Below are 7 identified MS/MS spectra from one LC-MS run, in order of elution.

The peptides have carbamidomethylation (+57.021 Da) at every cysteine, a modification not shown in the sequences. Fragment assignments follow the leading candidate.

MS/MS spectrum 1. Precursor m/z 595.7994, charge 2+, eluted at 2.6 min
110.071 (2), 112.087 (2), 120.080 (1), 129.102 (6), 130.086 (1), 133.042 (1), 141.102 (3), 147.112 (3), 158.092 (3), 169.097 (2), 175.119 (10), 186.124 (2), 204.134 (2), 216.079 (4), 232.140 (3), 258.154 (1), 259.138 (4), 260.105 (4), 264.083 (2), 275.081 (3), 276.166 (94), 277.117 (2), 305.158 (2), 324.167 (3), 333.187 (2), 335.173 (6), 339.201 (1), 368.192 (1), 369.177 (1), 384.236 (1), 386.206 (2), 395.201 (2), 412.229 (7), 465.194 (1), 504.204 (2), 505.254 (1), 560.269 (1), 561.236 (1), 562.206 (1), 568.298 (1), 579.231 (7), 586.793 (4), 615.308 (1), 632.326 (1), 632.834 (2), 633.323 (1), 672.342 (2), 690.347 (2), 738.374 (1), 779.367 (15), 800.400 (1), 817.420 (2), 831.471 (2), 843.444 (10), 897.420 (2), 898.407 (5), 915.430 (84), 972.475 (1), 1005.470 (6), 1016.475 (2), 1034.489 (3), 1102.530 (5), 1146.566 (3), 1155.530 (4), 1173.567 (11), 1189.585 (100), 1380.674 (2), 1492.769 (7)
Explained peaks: 112.09 [R-NH3 immonium] | 141.10 [a2] | 158.09 [y1-NH3] | 169.10 [b2] | 175.12 [y1] | 258.15 [y2-H2O] | 259.14 [y2-NH3] | 276.17 [y2] | 384.24 [a4] | 395.20 [b4-NH3] | 412.23 [b4] | 504.20 [internal PYQD] | 586.79 [prec-H2O++] | 672.34 [b6] | 779.37 [y6] | 800.40 [b7] | 897.42 [b8-H2O] | 898.41 [b8-NH3] | 915.43 [b8] | 1005.47 [y8-NH3] | 1016.48 [b9] | 1102.53 [y9-NH3]
Best candidate: APSRPYQDTR
Reliability: confident
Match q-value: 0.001

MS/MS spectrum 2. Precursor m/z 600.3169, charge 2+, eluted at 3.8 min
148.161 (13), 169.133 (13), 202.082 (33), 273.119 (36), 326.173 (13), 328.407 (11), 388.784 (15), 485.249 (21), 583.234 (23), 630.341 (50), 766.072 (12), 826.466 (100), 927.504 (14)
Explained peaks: 202.08 [b2] | 273.12 [b3] | 326.17 [internal VPE] | 630.34 [y6] | 826.47 [y8] | 927.50 [y9]
Best candidate: SNATPVPEVASK
Reliability: fairly confident
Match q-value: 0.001

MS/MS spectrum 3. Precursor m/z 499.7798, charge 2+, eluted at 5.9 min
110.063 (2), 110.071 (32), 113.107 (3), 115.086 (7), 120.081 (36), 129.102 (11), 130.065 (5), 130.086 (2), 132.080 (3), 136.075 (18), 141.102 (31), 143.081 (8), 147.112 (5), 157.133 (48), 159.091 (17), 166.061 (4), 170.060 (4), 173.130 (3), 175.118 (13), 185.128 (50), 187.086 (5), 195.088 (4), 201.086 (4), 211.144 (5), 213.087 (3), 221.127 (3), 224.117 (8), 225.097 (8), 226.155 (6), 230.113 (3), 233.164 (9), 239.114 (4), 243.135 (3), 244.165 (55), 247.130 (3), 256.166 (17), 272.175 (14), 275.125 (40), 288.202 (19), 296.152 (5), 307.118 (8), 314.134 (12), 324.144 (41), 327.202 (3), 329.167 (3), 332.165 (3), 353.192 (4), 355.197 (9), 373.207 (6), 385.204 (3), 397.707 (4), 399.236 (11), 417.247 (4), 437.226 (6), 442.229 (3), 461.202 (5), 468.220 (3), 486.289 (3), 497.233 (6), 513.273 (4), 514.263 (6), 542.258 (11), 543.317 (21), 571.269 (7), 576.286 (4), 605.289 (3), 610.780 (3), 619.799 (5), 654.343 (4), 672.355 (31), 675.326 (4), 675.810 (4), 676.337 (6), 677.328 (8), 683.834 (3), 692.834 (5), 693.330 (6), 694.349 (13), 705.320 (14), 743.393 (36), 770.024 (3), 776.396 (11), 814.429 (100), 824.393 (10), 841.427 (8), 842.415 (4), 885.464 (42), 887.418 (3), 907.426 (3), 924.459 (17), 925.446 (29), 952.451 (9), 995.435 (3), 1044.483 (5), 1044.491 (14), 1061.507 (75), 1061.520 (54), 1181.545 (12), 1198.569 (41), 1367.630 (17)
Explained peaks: 129.10 [y1-H2O] | 130.09 [y1-NH3] | 147.11 [y1] | 157.13 [a2] | 185.13 [b2] | 226.16 [y2-H2O] | 244.17 [y2] | 256.17 [b3] | 327.20 [b4] | 355.20 [y3-H2O] | 373.21 [y3] | 486.29 [y4] | 543.32 [y5] | 654.34 [y6-H2O] | 672.36 [y6] | 743.39 [y7] | 814.43 [y8] | 885.46 [y9]
Best candidate: LAAAEGLEPK
Reliability: confident
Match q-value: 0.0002

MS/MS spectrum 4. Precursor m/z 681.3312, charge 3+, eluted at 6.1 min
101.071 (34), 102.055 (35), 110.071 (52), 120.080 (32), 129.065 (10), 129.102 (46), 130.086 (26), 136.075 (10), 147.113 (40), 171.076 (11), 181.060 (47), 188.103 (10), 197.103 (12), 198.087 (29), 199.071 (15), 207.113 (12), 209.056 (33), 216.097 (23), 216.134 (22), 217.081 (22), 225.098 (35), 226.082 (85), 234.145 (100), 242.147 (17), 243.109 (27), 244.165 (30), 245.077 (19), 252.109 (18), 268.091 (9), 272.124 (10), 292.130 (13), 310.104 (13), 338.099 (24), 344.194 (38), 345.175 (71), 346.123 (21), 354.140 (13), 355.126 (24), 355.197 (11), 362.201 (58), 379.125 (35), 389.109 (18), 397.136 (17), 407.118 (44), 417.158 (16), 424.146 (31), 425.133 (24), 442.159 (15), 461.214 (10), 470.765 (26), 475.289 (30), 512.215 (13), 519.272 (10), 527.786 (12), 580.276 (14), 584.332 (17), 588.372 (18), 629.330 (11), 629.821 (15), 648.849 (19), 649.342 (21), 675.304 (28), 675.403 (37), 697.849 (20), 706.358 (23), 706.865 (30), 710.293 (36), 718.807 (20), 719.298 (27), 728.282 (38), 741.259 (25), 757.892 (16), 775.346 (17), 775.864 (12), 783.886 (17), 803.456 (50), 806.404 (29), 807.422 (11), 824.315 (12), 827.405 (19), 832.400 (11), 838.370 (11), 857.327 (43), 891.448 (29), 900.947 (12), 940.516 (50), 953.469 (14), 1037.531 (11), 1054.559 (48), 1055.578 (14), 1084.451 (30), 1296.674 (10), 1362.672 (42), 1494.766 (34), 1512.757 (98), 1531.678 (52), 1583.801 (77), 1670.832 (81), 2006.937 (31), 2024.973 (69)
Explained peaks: 101.07 [a1] | 102.06 [E immonium] | 110.07 [H immonium] | 129.10 [y1-H2O] | 130.09 [y1-NH3] | 147.11 [y1] | 188.10 [internal QS-CO] | 198.09 [internal QS-H2O] | 199.07 [internal ES-H2O] | 216.10 [internal QS] | 216.13 [y2-H2O] | 217.08 [internal ES] | 225.10 [b2-H2O] | 226.08 [b2-NH3] | 234.15 [y2] | 242.15 [internal IQ] | 243.11 [b2] | 245.08 [internal DE] | 252.11 [internal NH] | 344.19 [y3-H2O] | 345.18 [y3-NH3] | 346.12 [internal TDE] | 354.14 [b3-H2O] | 355.13 [b3-NH3] | 362.20 [y3] | 417.16 [internal ATDE] | 442.16 [b4-NH3] | 470.77 [y8++] | 475.29 [y4] | 512.22 [b5-H2O] | 519.27 [y9-NH3++] | 527.79 [y9++] | 584.33 [y10++] | 588.37 [y5] | 648.85 [y11++] | 675.40 [y6] | 697.85 [y12-NH3++] | 706.36 [y12++] | 706.87 [y12++ M+1] | 718.81 [b13-H2O++] | 719.30 [b13-NH3++] | 728.28 [b7-H2O] | 775.35 [b14-H2O++] | 783.89 [y14-NH3++] | 803.46 [y7] | 827.41 [y15-NH3++] | 857.33 [b8-H2O] | 891.45 [y16-H2O++] | 940.52 [y8] | 1037.53 [y9-NH3] | 1054.56 [y9] | 1084.45 [b10-H2O] | 1296.67 [y11] | 1494.77 [y13-H2O] | 1512.76 [y13] | 1583.80 [y14] | 1670.83 [y15]
Best candidate: QNESATDEINHQSLIQSK
Reliability: confident
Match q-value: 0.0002

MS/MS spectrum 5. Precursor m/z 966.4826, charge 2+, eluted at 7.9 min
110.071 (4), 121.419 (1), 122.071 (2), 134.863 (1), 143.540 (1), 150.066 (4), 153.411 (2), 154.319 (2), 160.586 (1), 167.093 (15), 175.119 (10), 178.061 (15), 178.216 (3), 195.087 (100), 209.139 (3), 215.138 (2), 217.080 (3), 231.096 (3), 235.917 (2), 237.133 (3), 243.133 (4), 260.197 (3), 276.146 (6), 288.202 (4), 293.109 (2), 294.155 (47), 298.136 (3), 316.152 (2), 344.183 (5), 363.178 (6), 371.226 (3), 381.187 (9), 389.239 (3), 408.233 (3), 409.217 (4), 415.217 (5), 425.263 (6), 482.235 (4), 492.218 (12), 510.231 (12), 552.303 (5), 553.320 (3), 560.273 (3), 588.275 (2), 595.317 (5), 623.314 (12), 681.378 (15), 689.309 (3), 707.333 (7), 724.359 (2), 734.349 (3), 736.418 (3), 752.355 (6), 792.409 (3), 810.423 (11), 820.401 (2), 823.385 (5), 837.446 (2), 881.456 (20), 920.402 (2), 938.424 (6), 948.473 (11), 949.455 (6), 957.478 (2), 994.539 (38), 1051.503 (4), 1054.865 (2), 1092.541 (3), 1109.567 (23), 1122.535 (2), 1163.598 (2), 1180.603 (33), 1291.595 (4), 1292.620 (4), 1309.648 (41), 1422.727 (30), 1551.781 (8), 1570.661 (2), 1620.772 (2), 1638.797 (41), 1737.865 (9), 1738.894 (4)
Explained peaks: 110.07 [H immonium] | 167.09 [a2] | 175.12 [y1] | 195.09 [b2] | 209.14 [internal HV-CO] | 215.14 [internal EL-CO] | 217.08 [internal SE] | 237.13 [internal HV] | 243.13 [internal EL] | 276.15 [b3-H2O] | 288.20 [y2] | 294.16 [b3] | 316.15 [internal VSE] | 363.18 [b4-H2O] | 381.19 [b4] | 408.23 [y3-NH3] | 425.26 [y3] | 482.24 [a5] | 492.22 [b5-H2O] | 510.23 [b5] | 553.32 [y4] | 595.32 [a6] | 623.31 [b6] | 681.38 [y5] | 724.36 [a7] | 734.35 [b7-H2O] | 752.36 [b7] | 792.41 [y6-H2O] | 810.42 [y6] | 823.39 [b8] | 881.46 [y7] | 920.40 [b9-H2O] | 938.42 [b9] | 957.48 [prec-H2O++] | 994.54 [y8] | 1051.50 [b10] | 1092.54 [y9-NH3] | 1109.57 [y9] | 1122.54 [b11] | 1180.60 [y10] | 1292.62 [y11-NH3] | 1309.65 [y11] | 1422.73 [y12] | 1551.78 [y13] | 1638.80 [y14] | 1737.87 [y15]
Best candidate: GHVSELEADLAEQQHLR
Reliability: confident
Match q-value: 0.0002

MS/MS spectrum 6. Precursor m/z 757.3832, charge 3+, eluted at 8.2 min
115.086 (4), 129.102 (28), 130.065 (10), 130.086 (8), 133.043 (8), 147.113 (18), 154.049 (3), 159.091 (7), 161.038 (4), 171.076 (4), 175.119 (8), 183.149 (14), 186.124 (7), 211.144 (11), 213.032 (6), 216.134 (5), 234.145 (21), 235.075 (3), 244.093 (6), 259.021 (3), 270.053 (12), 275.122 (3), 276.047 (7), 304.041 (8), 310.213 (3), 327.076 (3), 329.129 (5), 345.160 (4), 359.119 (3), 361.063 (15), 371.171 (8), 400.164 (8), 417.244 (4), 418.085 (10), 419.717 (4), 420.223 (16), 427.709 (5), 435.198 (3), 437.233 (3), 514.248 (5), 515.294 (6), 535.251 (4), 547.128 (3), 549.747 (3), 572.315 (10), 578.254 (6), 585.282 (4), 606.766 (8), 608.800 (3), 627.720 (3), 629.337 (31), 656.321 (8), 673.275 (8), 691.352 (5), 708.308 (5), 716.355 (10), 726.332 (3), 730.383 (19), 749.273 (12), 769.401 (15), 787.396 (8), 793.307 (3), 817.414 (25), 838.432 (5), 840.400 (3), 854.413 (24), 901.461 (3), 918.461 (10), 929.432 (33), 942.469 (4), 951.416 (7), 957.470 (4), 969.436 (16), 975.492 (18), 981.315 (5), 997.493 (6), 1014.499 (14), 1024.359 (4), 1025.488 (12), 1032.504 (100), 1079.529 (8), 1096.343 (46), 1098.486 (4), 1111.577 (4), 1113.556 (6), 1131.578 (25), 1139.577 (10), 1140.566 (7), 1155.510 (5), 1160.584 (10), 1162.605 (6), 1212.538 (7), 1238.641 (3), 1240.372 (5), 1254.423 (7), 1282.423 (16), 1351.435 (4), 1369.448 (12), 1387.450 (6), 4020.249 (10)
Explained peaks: 133.04 [C(cam) immonium] | 175.12 [y1] | 310.21 [internal PLV] | 329.13 [internal PAC] | 345.16 [internal CAL] | 400.16 [internal PACA] | 515.29 [y5] | 572.32 [y6] | 585.28 [b6] | 629.34 [y7] | 656.32 [b7] | 673.28 [internal PACALC] | 730.38 [y8] | 769.40 [b8] | 817.41 [y9] | 918.46 [y10] | 929.43 [b9] | 957.47 [y11-H2O] | 975.49 [y11] | 1014.50 [y12-H2O] | 1032.50 [y12] | 1111.58 [a11] | 1113.56 [y13-H2O] | 1131.58 [y13] | 1139.58 [b11] | 1238.64 [b12]
Best candidate: AGKPACALCPLVGGTSTGGPATAR
Reliability: confident
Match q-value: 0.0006

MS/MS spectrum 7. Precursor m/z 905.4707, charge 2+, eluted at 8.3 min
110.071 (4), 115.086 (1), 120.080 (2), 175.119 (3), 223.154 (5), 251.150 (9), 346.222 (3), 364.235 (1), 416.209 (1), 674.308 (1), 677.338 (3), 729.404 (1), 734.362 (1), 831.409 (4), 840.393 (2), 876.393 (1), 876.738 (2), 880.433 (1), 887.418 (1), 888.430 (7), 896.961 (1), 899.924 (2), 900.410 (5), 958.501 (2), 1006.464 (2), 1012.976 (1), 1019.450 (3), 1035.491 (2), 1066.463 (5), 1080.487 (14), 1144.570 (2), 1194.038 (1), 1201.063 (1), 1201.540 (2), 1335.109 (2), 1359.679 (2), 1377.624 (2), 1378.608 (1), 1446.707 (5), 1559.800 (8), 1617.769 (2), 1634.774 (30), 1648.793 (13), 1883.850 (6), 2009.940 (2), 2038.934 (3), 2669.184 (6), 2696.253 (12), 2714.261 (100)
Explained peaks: 110.07 [H immonium] | 175.12 [y1] | 223.15 [a2] | 251.15 [b2] | 346.22 [b3-H2O] | 364.24 [b3] | 729.40 [y7] | 896.96 [prec-NH3++] | 958.50 [y9] | 1144.57 [y10] | 1359.68 [y13] | 1446.71 [y14] | 1559.80 [y15]
Best candidate: HLLSGGTWTQAGQGQLR
Reliability: fairly confident
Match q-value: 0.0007

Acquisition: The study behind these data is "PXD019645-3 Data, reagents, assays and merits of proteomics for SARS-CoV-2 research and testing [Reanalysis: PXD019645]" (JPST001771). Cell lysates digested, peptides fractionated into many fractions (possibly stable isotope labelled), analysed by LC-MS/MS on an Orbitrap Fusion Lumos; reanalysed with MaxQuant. Experimental condition: material: cells. Protease for the digest: trypsin. Mass spectrometer: Orbitrap Fusion Lumos.